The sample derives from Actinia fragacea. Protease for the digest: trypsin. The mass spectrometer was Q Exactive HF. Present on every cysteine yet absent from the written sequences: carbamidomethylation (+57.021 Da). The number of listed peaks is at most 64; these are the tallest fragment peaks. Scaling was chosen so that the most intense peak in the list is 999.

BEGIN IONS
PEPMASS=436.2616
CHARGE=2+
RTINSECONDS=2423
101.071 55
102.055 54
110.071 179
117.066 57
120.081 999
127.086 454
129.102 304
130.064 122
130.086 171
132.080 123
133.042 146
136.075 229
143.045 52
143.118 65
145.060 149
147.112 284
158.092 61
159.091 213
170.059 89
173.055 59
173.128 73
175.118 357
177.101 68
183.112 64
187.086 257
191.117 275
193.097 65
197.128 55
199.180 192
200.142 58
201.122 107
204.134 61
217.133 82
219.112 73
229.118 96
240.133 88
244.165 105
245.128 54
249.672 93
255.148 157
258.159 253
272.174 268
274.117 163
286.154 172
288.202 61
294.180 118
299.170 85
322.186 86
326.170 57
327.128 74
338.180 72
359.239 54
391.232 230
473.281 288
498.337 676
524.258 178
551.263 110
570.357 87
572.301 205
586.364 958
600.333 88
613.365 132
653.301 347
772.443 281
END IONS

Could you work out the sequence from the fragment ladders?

The precursor has m/z 436.2616 and charge 2+, which gives a neutral mass of 870.509 Da.

y ions: C-terminus first, starting mass water plus a proton (19.018):
y1 175.118: +156.100 = R
y2 288.202: +113.084 = L/I
y3 359.239: +71.037 = A
y4 473.281: +114.042 = N
y5 586.364: +113.083 = L/I
y6 772.443: +186.079 = W
Between the last y ion and the whole peptide (MH+): 99.07 = V

The peptide in the match is VWLNAIR, at 870.508 Da by calculation. The ladders do not distinguish L from I.

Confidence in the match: secure, 99%
Explained peaks: 158.092: y1-NH3, 159.091: imm W, 175.118: y1, 258.159: a2, 286.154: b2, 288.202: y2, 299.170: internal LNA, 359.239: y3, 473.281: y4, 586.364: y5, 772.443: y6